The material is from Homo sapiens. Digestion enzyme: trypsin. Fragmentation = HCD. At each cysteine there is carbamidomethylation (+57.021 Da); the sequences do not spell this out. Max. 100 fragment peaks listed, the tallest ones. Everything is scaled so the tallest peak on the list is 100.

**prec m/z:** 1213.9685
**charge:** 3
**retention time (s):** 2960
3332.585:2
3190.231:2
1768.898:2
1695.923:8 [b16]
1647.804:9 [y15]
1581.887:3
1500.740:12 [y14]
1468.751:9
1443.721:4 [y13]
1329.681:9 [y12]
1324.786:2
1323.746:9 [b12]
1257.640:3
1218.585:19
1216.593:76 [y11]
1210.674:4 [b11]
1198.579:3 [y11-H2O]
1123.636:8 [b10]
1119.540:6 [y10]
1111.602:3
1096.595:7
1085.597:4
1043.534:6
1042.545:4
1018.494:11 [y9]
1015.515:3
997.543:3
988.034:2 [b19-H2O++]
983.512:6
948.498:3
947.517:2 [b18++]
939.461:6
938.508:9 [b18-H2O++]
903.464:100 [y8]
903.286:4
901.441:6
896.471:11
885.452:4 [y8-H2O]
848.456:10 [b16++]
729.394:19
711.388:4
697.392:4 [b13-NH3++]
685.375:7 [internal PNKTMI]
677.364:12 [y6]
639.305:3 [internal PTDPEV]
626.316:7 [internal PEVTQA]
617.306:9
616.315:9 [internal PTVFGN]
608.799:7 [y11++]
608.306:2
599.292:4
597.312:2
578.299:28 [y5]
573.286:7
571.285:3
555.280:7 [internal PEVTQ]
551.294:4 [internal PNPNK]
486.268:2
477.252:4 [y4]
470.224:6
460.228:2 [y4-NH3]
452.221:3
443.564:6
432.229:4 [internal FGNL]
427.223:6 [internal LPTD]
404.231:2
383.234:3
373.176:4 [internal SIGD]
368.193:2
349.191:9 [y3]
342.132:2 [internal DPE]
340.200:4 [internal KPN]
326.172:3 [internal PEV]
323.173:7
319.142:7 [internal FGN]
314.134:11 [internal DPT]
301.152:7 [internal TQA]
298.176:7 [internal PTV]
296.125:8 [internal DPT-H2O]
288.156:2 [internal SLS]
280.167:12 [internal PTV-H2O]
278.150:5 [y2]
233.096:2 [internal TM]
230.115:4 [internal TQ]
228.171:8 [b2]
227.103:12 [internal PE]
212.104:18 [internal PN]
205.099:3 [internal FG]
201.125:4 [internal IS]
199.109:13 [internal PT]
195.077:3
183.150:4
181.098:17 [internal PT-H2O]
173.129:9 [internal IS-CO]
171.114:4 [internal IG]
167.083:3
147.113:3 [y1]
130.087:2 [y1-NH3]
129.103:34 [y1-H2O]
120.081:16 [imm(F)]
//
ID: VKPNPNKTMISLSIGDPTVFGNLPTDPEVTQAMK
How sure: very high
PTMs: none
Molecular formula: C160H263N41O51S2
Calculated monoisotopic mass: 3638.8688 Da
Precursor error: +4.1 ppm
Explained intensity: 76%
Protein's organism: Homo sapiens
Precursor neutral mass: 3638.884 Da